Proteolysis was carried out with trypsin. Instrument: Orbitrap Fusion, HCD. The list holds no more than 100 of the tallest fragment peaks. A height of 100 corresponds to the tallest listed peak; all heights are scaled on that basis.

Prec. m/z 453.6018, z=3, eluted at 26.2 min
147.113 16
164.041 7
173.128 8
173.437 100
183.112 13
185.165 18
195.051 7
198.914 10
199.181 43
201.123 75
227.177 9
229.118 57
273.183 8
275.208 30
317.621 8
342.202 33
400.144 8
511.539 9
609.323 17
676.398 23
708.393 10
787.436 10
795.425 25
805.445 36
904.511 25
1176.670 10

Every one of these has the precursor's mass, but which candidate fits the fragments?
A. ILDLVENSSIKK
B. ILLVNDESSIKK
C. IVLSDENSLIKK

A fits best. Matched b and y ions per candidate: 7 for A, 3 for B and 2 for C.

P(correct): 99%
Fragment ions:
* 147.113 = y1
* 199.181 = a2
* 227.177 = b2
* 275.208 = y2
* 342.202 = b3
* 676.398 = y6
* 787.436 = y7-H2O
* 805.445 = y7
* 904.511 = y8